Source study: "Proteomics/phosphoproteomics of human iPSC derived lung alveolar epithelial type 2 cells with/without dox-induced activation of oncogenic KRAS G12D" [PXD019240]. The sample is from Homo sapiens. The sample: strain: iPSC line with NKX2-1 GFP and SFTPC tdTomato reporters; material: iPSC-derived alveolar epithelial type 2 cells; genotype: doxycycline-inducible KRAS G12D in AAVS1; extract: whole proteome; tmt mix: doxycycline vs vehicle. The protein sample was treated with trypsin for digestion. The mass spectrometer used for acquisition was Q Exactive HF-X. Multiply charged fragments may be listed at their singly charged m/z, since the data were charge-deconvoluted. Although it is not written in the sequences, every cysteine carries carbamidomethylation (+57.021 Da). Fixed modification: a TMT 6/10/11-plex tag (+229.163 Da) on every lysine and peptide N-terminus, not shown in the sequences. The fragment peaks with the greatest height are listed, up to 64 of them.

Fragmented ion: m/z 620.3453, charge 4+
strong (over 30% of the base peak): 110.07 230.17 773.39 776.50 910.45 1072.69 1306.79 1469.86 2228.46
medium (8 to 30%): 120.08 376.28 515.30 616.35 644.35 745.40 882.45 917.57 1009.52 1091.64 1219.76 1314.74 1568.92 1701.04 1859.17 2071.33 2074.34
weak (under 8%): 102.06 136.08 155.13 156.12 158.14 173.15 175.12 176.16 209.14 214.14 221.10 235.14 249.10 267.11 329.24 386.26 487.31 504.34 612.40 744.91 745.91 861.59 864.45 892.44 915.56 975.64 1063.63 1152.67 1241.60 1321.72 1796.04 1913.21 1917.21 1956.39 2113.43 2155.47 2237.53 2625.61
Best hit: VGEEEHVYSFPNKQK (near certain, 99%)
Modified residues: only the fixed ones | Calculated mass: 2477.3523 Da | Matched intensity: 66% | Bond coverage: 14 of 14 | Source protein: Paxillin (PXN, P49023) | Residues: 111-125 | Taxon: Homo sapiens | Neutral mass: 2477.352 Da
Fragment ions: 376.28 y1 | 504.34 y2 | 861.59 y3 | 975.64 y4 | 1072.69 y5 | 1219.76 y6 | 1306.79 y7 | 1469.86 y8 | 1568.92 y9 | 329.24 b1 | 386.26 b2 | 515.30 b3 | 644.35 b4 | 773.39 b5 | 910.45 b6 | 1009.52 b7 | 892.44 b6-H2O | 1241.60 b9-H2O | 487.31 a3 | 616.35 a4 | 745.40 a5 | 882.45 a6 | 249.10 int EH-H2O | 267.11 int EH | 102.06 imm E | 110.07 imm H | 120.08 imm F | 136.08 imm Y | 230.17 intact tag